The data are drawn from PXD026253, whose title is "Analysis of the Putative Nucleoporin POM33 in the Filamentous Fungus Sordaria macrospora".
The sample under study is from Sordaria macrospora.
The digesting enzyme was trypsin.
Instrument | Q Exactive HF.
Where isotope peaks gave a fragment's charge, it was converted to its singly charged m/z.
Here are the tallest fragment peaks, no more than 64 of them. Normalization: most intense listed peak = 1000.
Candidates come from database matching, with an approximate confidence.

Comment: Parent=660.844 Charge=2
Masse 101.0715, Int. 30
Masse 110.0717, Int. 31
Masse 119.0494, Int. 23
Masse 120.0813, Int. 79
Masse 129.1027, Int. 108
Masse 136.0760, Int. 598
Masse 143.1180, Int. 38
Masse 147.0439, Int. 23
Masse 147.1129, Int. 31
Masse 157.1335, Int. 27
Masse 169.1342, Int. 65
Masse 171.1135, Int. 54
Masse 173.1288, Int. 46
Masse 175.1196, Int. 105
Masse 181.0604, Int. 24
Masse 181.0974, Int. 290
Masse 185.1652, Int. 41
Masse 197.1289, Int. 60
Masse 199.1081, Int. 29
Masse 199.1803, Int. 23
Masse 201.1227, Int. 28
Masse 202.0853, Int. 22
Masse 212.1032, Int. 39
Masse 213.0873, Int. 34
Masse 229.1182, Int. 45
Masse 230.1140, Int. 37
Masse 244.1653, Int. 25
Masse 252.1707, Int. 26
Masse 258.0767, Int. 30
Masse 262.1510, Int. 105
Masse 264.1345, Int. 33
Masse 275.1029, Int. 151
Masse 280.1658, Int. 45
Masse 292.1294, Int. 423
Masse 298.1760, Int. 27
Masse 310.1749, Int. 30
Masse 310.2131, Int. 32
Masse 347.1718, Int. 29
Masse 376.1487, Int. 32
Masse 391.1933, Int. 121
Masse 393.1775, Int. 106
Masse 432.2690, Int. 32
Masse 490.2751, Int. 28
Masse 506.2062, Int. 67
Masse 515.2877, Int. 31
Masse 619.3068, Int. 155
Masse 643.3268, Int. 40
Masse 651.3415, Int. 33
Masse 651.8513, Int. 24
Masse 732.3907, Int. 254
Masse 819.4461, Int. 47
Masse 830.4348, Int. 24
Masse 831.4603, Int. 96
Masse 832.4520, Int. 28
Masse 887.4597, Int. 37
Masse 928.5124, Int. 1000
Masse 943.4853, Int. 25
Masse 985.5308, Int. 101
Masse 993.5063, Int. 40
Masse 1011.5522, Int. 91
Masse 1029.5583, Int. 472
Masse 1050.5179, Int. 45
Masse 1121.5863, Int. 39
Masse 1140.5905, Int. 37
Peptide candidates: {"YQTPVLLDESR": "confident, 99%"}
Chemical formula: C58H93N15O20 | Bonds covered: 8 of 10 | Organism: Sordaria macrospora | Residues whose order the peaks leave open: Y1-Q2, L7-D8
Fragment ions: imm. Q (101.0715); imm. Y (136.0760); internal-PV-CO (169.1342); internal-TP-CO (171.1135); y1 (175.1196); internal-TP-H2O (181.0974); internal-PV (197.1289); internal-TP (199.1081); internal-LD-CO (201.1227); internal-QT-H2O (212.1032); internal-LD (229.1182); internal-QT (230.1140); y2 (262.1510); a2 (264.1345); b2-NH3 (275.1029); internal-TPV-H2O (280.1658); b2 (292.1294); internal-TPV (298.1760); internal-PVL (310.2131); b3-NH3 (376.1487); y3 (391.1933); b3 (393.1775); y9++ (515.2877); y5 (619.3068); y6 (732.3907); y7 (831.4603); y8 (928.5124); y9-H2O (1011.5522); y9 (1029.5583); y10-NH3 (1140.5905)